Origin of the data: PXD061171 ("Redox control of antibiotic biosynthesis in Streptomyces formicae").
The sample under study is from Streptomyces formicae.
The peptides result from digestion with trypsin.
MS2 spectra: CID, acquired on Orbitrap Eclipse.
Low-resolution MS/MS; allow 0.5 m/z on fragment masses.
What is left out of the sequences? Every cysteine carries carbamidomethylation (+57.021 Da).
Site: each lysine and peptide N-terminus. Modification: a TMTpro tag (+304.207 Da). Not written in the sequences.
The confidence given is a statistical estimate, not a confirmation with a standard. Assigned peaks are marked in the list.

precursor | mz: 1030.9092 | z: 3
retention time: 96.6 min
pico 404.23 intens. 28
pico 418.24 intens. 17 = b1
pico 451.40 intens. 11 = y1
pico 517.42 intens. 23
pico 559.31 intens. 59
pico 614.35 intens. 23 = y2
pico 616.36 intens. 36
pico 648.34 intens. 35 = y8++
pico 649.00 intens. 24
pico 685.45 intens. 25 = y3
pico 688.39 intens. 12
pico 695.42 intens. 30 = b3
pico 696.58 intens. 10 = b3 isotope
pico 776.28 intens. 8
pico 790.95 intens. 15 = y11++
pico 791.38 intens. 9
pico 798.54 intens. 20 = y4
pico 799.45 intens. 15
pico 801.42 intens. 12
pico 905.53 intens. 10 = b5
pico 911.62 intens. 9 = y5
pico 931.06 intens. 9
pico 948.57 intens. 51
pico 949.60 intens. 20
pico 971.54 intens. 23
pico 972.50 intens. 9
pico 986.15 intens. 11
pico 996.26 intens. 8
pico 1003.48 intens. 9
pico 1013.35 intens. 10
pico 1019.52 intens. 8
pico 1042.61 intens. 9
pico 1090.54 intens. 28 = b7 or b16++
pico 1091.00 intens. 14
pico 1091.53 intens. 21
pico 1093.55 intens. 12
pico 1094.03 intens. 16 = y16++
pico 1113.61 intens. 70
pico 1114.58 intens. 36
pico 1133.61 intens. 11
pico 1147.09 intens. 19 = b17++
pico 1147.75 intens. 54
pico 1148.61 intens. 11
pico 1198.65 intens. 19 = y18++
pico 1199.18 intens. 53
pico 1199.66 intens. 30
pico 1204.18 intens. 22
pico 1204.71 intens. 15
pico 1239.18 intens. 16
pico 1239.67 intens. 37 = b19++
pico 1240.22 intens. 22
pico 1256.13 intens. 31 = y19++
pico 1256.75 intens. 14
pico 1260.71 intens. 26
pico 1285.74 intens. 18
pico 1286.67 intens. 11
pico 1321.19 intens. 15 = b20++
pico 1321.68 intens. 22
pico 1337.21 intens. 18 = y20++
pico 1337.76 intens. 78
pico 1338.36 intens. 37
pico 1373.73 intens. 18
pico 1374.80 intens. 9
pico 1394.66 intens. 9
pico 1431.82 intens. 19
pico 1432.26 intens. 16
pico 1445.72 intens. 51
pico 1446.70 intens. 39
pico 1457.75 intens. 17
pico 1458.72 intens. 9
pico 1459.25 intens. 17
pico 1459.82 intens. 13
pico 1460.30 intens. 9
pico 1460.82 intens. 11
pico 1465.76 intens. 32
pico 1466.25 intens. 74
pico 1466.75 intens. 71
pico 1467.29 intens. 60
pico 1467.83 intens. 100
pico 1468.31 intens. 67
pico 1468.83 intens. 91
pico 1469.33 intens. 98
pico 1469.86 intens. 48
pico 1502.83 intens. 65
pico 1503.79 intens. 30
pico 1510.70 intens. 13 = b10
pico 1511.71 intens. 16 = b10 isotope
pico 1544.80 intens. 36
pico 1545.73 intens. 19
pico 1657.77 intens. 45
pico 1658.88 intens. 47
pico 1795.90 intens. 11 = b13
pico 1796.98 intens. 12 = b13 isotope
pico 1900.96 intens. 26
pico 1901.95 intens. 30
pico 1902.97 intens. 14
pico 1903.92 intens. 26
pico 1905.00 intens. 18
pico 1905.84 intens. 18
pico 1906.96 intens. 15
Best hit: IYNPLGQQYEAVDRDLLLAYK, probability 90%
Modifications: only the fixed ones; Chemical formula: C130[13C]14H226N30[15N]4O40; Mass error: +0.4 ppm; Explained intensity: 16%; Bonds covered: 11 of 20; From protein: Pyruvate dehydrogenase E1 component (KY5_2447, A0A291Q7I9); Protein positions: 554-574; Organism: Streptomyces formicae; Stretches of unproven order: P4-L5, G6-E10, A11-D13, R14-L16